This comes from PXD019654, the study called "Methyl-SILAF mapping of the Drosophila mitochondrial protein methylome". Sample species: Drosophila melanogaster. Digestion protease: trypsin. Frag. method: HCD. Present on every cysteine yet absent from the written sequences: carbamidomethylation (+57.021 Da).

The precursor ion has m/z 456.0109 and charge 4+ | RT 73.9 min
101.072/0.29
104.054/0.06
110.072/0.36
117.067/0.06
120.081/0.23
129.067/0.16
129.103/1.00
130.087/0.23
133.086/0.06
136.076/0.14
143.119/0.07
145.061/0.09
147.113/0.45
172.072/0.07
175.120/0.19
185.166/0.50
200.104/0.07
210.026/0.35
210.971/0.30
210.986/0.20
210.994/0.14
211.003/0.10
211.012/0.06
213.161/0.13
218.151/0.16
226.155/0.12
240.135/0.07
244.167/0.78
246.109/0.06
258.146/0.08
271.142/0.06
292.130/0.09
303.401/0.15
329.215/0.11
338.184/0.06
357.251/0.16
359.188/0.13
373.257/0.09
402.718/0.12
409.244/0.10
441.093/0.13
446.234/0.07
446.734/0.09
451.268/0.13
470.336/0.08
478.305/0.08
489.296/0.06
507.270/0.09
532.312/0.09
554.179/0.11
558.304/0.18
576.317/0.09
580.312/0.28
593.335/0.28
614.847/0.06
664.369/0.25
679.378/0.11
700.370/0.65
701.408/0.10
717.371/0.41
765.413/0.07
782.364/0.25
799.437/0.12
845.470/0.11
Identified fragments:
- y1, 175.120
- y2, 338.184
- y3, 451.268
- y4, 580.312
- y5, 717.371
- y5 2+, 359.188
- y6, 845.470
- y9 2+, 558.304
- y10 2+, 614.847
- b5-NH3, 576.317
- internal GNV, 271.142
- immonium H, 110.072
- immonium Y, 136.076
Assignment: KLVDHIGNVKHELYR
P(correct): 75%
Neutral mass: 1820.014 Da